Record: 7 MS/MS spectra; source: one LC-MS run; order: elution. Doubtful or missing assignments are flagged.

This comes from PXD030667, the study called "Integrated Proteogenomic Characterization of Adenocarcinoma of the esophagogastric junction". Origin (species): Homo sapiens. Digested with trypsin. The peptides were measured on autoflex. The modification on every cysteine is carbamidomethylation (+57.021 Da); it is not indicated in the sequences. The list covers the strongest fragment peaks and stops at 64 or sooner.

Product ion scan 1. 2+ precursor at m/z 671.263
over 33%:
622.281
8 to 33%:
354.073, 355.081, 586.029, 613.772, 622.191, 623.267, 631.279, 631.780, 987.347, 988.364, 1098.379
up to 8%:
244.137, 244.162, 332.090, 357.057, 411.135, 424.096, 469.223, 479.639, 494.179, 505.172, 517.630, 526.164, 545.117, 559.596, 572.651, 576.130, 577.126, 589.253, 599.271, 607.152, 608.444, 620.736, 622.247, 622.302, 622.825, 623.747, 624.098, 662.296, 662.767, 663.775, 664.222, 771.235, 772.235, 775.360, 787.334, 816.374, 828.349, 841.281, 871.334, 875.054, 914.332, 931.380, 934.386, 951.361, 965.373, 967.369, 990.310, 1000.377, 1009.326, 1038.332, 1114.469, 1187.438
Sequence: RS(ph)SDEDAAGEPK
Assignment confidence: good, 90%
Annotation: y2 at 244.162 | y8 at 816.374 | b3 at 411.135 | b4 at 526.164 | b7 at 841.281 | b10 at 1098.379 | b10-H3PO4 at 1000.377 | p-H3PO4^2+ at 622.281 | p-NH3^2+ at 662.767

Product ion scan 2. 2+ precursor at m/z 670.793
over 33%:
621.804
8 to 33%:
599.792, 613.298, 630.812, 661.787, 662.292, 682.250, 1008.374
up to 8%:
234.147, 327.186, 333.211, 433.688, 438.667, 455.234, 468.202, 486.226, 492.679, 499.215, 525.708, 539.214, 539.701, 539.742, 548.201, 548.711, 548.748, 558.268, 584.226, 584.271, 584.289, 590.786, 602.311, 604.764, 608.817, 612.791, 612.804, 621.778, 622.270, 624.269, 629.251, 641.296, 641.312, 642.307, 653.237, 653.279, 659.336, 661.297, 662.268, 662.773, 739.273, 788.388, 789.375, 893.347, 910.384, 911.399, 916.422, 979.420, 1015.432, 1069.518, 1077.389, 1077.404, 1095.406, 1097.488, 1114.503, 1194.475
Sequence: RTS(ph)QEGPGDSVK
Assignment confidence: fair, 70%
Alternative assignments: RT(ph)SQEGPGDSVK [speculative, 25%]
Annotation (top candidate): y3 at 333.211 | y6 at 602.311 | y7 at 659.336 | y9 at 916.422 | b5 at 682.250 | b6 at 739.273 | b8 at 893.347 | b9 at 1008.374 | b10 at 1095.406 | b10^2+ at 548.201 | b11 at 1194.475 | y7-NH3 at 642.307 | y11-NH3^2+ at 584.226 | b4-H3PO4 at 455.234 | b5-H3PO4 at 584.271 | b6-H3PO4 at 641.296 | b8-NH3^2+ at 438.667 | b9-H3PO4 at 910.384 | b10-H2O at 1077.404 | b10-H3PO4^2+ at 499.215 | b11-H3PO4^2+ at 548.748 | p-H3PO4^2+ at 621.804 | p-H2O^2+ at 661.787 | p-H2O^2+ 13C at 662.292

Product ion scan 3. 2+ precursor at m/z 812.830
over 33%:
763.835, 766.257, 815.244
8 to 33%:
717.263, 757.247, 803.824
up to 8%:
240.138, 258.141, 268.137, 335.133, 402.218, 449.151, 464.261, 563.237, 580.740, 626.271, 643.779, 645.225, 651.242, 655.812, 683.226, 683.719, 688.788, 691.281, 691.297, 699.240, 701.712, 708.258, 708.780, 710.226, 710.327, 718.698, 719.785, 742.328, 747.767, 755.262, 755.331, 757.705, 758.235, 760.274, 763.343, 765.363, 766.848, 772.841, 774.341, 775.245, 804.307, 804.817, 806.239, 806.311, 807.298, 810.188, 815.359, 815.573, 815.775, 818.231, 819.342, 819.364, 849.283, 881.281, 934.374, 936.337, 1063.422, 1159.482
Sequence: (pyro)-QRT(ph)LEDEEEQER
Assignment confidence: good, 90%
Annotation: y6 at 819.342 | y7 at 934.374 | y8 at 1063.422 | b2 at 268.137 | b3 at 449.151 | b5 at 691.281 | b6 at 806.311 | y9-NH3 at 1159.482 | b4-H3PO4 at 464.261 | b11-NH3^2+ at 717.263 | p-H3PO4^2+ at 763.835 | p-H2O^2+ at 803.824 | p-NH3^2+ at 804.307

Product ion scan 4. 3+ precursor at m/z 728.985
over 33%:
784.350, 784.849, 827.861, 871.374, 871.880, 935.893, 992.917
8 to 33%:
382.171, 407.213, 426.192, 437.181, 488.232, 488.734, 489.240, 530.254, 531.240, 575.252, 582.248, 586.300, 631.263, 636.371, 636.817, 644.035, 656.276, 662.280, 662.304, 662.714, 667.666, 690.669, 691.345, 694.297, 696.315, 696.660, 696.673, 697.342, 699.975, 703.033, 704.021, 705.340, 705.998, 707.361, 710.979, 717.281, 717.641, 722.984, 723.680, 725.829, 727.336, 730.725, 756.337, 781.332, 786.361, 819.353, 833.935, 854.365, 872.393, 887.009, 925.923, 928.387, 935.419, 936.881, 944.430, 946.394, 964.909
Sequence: SLGGESSGGT(ph)TPVGSFHTEAAR
Assignment confidence: tentative, 55%
Alternative assignments: SLGGESSGGTT(ph)PVGSFHTEAAR [speculative, 25%]; SLGGESS(ph)GGTTPVGSFHTEAAR [speculative, 5%]
Annotation (top candidate): y9^2+ at 488.232 | y11^2+ at 586.300 | y12^2+ at 636.817 | y13^2+ at 727.336 | y15^2+ at 784.350 | y16^2+ at 827.861 | y17^2+ at 871.374 | y18^2+ at 935.893 | y20^2+ at 992.917 | y20^3+ at 662.280 | y21^3+ at 699.975 | b6 at 531.240 | y5-NH3 at 530.254 | y16-NH3^2+ at 819.353 | b5-H2O at 426.192 | p-H3PO4^3+ at 696.315 | p-H2O^3+ at 722.984 | y9^2+ 13C at 488.734 | y9^2+ 13C2 at 489.240 | y17^2+ 13C at 871.880

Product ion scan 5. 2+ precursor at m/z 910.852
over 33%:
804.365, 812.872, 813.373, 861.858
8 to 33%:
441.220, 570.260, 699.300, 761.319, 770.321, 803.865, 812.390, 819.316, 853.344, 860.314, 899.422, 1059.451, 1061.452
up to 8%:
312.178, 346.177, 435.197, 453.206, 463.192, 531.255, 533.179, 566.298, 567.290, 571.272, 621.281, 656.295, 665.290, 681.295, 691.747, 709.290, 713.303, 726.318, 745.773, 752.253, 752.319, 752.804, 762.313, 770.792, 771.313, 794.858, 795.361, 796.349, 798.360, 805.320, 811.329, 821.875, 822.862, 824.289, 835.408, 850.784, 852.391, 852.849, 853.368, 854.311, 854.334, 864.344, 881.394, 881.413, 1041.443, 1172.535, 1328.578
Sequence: LS(ph)NSS(ph)LCSIEEEHR
Assignment confidence: fair, 65%
Alternative assignments: LSNS(ph)S(ph)LCSIEEEHR [speculative, 30%]; LS(ph)NS(ph)SLCSIEEEHR [speculative, 5%]
Annotation (top candidate): y2 at 312.178 | y3 at 441.220 | y4 at 570.260 | y5 at 699.300 | y6 at 812.390 | y7 at 899.422 | y8 at 1059.451 | y9 at 1172.535 | y13^2+ at 854.311 | y5-H2O at 681.295 | y6-NH3 at 795.361 | y7-H2O at 881.413 | y8-H2O at 1041.443 | y10-H3PO4^2+ at 621.281 | y11-H3PO4 at 1328.578 | y13-H3PO4^2+ at 805.320 | p-H3PO4^2+ at 861.858

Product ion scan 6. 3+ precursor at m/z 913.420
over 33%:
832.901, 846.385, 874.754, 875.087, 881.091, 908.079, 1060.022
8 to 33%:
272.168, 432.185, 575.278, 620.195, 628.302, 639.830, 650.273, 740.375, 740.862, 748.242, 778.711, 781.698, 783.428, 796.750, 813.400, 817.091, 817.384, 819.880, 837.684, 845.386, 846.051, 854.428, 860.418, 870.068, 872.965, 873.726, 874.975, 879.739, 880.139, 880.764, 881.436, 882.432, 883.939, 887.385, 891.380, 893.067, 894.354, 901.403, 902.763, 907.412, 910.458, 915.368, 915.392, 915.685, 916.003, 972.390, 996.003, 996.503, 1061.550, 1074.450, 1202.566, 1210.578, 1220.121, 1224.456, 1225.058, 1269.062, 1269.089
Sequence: TTSSY(ph)QNLVWSDHSQELHSPTLK
Assignment confidence: tentative, 50%
Alternative assignments: TTSS(ph)YQNLVWSDHSQELHSPTLK [speculative, 15%]; T(ph)TSSYQNLVWSDHSQELHSPTLK [speculative, 15%]; TTS(ph)SYQNLVWSDHSQELHSPTLK [speculative, 5%]
Annotation (top candidate): y14^2+ at 832.901 | y15^2+ at 882.432 | y17^2+ at 996.003 | y18^2+ at 1060.022 | y20^2+ at 1225.058 | y21^3+ at 846.051 | y22^3+ at 879.739 | b5 at 620.195 | b6 at 748.242 | b9 at 1074.450 | b16^2+ at 972.390 | p-H3PO4^3+ at 880.764 | p-H2O^3+ at 907.412 | y21^3+ 13C at 846.385 | p-H3PO4^3+ 13C at 881.091 | y17^2+ 13C at 996.503

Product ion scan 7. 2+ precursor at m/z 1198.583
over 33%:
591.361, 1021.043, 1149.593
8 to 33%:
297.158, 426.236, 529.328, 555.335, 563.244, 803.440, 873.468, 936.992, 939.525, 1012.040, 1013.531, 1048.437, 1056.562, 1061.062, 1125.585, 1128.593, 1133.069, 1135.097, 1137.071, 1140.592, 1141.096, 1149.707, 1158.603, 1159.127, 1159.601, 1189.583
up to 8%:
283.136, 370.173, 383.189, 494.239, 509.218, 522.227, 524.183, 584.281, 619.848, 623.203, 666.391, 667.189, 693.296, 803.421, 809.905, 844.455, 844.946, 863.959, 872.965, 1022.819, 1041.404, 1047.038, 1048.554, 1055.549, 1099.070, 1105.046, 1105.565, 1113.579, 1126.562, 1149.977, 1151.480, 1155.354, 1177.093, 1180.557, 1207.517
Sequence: TSS(ph)PAQGAEASVSALRPDLGFVR
Assignment confidence: good, 85%
Annotation: y5 at 591.361 | y7 at 803.440 | y16^2+ at 844.455 | y17^2+ at 872.965 | y18^2+ at 936.992 | y20^2+ at 1021.043 | b5 at 524.183 | y17-H2O^2+ at 863.959 | y20-H2O^2+ at 1012.040 | y21-H3PO4^2+ at 1055.549 | y22-H3PO4^2+ at 1099.070 | p-H3PO4^2+ at 1149.593 | p-H2O^2+ at 1189.583 | internal PAQ at 297.158 | internal PDLG at 383.189